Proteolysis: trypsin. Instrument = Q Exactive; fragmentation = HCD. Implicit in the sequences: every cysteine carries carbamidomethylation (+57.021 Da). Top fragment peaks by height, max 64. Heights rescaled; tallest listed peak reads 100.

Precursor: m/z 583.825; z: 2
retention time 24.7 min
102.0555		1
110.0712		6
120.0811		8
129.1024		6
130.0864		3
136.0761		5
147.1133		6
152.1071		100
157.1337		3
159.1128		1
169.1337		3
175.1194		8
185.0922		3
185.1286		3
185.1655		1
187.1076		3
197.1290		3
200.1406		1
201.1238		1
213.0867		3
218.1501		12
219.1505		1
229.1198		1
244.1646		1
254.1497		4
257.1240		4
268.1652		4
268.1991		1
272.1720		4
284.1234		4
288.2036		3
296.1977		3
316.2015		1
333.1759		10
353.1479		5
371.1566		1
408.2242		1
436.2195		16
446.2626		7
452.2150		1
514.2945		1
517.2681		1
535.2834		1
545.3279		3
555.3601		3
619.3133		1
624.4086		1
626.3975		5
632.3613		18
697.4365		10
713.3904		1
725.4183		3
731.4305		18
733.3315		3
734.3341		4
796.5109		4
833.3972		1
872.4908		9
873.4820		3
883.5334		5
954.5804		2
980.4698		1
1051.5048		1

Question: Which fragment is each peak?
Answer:
- y1 +K, 147.1133
- y2 +A, 218.1501
- y3 +D, 333.1759
- y4 +I, 446.2626
- y5 +V, 545.3279
- y6 +S, 632.3613
- y7 +V, 731.4305
- b4, 436.2195
- b5 +V, 535.2834
- y1-H2O, 129.1024
- y1-NH3, 130.0864
- y2-H2O, 200.1406
- y2-NH3, 201.1238
- b5-H2O, 517.2681
- a4, 408.2242

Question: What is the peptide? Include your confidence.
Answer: [Gln->pyro-Glu]-QAGK[Crotonyl]VSVIDAK (firm)

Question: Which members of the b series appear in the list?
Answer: b4 and b5.

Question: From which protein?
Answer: Uncharacterized protein YncE (yncE, Q8X9X2), residues 292 to 302.

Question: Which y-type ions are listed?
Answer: y1, y2, y3, y4, y5, y6 and y7.